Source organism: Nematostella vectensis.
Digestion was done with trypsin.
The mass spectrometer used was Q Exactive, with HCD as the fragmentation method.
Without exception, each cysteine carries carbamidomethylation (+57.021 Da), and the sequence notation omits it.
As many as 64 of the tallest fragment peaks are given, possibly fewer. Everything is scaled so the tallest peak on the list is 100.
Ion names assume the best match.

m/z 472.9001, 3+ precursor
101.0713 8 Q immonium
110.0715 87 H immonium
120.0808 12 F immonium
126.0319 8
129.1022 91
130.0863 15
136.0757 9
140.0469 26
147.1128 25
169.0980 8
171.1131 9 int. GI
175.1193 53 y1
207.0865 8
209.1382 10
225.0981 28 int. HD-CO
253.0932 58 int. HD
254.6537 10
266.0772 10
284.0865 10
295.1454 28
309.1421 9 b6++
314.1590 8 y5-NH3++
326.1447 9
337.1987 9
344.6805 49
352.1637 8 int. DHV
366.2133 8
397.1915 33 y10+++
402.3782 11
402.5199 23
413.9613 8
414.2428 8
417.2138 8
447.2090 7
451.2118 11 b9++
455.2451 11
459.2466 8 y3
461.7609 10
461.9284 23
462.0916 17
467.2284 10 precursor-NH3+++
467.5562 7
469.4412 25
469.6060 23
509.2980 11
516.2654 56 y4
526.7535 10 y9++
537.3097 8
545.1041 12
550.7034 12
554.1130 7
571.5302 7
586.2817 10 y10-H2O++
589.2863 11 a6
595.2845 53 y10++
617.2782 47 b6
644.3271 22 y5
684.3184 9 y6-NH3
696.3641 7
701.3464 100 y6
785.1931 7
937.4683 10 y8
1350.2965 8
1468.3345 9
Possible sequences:
1. GGIHDHVGQGFHR (0.99)
Modified residues: none
Molecular formula: C61H89N23O17
Theoretical neutral mass: 1415.6807 Da
Precursor mass error: -1.6 ppm
Matched intensity: 53%
Measured neutral mass: 1415.678 Da